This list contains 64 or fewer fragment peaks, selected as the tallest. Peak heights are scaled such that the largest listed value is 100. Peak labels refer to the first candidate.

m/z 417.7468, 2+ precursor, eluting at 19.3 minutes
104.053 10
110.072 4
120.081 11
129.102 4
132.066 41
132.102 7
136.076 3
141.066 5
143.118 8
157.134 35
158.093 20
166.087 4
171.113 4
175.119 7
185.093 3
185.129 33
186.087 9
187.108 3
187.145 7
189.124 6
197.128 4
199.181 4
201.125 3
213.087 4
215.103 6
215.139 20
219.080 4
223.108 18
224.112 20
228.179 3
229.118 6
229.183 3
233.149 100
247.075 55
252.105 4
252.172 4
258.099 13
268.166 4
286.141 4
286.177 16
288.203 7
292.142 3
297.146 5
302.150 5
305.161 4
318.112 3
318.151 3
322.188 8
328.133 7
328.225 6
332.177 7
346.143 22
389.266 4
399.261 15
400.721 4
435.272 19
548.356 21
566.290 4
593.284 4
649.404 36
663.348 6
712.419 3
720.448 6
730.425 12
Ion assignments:
120.081,imm. F
158.093,a2
175.119,y1
186.087,b2
305.161,y2-NH3
322.188,y2
435.272,y3
548.356,y4
649.404,y5
720.448,y6
Call: NATLIFR - 0.80; alternatively NATLLFR - 0.20
The I/L forms fit the peaks equally well.
Precursor neutral mass: 833.479 Da

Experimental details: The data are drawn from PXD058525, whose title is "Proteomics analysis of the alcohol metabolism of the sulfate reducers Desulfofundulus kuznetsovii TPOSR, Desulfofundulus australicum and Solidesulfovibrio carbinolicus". Experimental condition: organism: Desulfofundulus kuznetsovii; strain: TPOSR; material: cells; genotype: wild type; treatment: electron donor: lactate (control); dose: 20 mM; time: mid-exponential phase; setting: 55 °C. Cleaved with trypsin. Instrument = Orbitrap Exploris 480; fragmentation = HCD.